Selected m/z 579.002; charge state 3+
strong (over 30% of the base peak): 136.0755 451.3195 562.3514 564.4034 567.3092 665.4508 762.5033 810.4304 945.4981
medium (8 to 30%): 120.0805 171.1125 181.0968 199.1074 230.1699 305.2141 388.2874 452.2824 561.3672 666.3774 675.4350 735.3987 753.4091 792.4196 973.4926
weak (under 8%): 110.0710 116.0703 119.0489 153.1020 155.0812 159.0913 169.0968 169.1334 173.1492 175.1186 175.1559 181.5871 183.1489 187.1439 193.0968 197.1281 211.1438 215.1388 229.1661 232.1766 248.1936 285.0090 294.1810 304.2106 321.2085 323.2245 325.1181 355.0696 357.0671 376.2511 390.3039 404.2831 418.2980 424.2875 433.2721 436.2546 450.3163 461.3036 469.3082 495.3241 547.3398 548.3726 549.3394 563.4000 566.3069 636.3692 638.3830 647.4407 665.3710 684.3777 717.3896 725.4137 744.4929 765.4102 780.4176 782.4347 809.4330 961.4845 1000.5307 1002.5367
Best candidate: (tmtpro)-FDVSGYPTIK(tmtpro)
Match probability: 50%
Alternatives: (tmtpro)-FDVSGYPTLK(tmtpro) [50%]
Mass alone cannot separate the I and L versions.
Explained peaks (best match): 451.3195 y1 | 564.4034 y2 | 665.4508 y3 | 762.5033 y4 | 452.2824 b1 | 567.3092 b2 | 666.3774 b3 | 753.4091 b4 | 810.4304 b5 | 973.4926 b6 | 647.4407 y3-H2O | 744.4929 y4-H2O | 735.3987 b4-H2O | 792.4196 b5-H2O | 424.2875 a1 | 638.3830 a3 | 725.4137 a4 | 782.4347 a5 | 945.4981 a6 | 171.1125 PT-CO internal | 181.0968 PT-H2O internal | 187.1439 TI-CO internal | 197.1281 TI-H2O internal | 199.1074 PT internal | 215.1388 TI internal | 120.0805 immonium F | 136.0755 immonium Y | 305.2141 whole tag

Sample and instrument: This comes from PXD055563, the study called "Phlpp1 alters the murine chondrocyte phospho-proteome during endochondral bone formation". The analysed material came from Mus musculus. Proteolysis: trypsin. Spectra from Orbitrap Fusion Lumos.